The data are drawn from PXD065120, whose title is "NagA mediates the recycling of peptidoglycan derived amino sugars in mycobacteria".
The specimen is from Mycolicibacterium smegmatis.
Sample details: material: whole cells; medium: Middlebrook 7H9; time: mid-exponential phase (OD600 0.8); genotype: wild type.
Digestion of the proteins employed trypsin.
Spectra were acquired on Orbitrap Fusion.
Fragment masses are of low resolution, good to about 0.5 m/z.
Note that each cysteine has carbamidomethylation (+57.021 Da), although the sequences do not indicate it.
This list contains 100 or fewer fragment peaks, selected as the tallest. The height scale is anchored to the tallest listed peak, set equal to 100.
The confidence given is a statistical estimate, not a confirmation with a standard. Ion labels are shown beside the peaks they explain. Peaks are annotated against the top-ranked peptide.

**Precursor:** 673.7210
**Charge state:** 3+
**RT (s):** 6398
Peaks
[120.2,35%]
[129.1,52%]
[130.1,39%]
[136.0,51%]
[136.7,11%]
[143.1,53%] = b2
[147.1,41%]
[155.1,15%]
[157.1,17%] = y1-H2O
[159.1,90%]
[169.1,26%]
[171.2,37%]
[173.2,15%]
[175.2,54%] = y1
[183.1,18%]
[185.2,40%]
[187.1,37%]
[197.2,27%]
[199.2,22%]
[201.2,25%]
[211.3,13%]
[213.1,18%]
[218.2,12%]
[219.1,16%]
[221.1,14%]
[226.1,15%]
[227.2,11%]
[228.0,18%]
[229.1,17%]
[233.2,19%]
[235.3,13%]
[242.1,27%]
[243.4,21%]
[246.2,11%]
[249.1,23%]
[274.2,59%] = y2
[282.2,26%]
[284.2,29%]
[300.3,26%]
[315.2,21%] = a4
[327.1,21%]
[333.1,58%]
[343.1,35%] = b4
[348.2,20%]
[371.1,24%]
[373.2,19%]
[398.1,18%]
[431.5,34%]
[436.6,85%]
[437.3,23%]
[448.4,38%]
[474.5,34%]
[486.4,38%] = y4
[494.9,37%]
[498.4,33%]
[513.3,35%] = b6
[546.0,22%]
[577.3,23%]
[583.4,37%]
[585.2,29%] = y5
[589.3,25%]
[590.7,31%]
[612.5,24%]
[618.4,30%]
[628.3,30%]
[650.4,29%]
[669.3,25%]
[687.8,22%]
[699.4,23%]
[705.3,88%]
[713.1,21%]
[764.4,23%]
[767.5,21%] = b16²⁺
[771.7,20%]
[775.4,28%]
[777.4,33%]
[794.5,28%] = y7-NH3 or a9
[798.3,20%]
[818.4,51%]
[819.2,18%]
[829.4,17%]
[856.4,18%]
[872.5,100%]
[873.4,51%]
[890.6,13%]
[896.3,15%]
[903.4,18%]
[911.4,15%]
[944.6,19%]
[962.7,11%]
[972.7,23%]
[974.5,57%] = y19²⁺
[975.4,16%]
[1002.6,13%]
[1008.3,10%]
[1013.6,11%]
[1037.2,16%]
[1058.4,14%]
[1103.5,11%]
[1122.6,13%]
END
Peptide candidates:
1. AAEAIGIPVTGIDLLVPDVR - highly likely
Modifications: none; Theoretical neutral mass: 2018.1412 Da; Error: -0.0 ppm; Intensity explained: 16%; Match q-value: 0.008; Precursor neutral mass: 2018.141 Da; Order taken from the database: E3-A4, I5-G6, I7-L15, P17-D18